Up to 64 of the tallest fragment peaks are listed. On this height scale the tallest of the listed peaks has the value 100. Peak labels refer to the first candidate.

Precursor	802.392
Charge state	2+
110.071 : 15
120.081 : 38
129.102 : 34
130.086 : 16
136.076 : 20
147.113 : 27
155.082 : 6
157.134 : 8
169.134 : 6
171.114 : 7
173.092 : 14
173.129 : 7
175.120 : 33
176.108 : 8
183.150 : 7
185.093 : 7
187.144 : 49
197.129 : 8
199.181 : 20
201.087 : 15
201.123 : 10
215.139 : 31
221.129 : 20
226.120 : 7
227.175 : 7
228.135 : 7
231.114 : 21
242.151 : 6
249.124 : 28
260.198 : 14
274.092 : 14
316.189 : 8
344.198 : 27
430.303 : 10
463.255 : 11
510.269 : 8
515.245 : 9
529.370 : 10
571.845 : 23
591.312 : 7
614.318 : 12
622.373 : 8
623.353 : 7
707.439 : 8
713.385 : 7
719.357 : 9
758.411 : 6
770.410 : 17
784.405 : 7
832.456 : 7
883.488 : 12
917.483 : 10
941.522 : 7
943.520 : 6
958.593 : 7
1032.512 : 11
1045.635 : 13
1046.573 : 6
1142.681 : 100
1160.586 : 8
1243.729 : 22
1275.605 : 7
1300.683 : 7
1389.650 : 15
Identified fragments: Imm-F = 120.08, Imm-Y = 136.08, y1 = 175.12, a2 = 187.14, b2-H2O = 197.13, b2 = 215.14, y4 = 510.27, y5 = 623.35, y7 = 917.48, y8 = 1032.51, y9 = 1160.59, y10 = 1275.61, y11 = 1389.65
Ranked matches:
  TINDQDFFLYTAR (very high)
Calculated mass: 1602.7678 Da | Protein: Mitogen-activated protein kinase kinase kinase 4 (MAP3K4, Q9Y6R4) | Location: 276-288 | Taxon: Homo sapiens | Precursor neutral mass: 1602.769 Da

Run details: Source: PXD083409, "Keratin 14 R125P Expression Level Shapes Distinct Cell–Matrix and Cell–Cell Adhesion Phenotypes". Sample source (organism): Homo sapiens. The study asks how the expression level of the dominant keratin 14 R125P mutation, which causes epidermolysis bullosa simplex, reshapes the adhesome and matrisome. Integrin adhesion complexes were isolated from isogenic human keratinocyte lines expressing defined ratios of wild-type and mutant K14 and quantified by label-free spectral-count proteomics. Recorded for this sample: material: integrin adhesion complexes from keratinocytes; time: 72 h culture; extract: DTBP-crosslinked integrin adhesion complex isolation, in-gel trypsin digestion. Protease for the digest: trypsin. Instrument for these spectra: Q Exactive HF.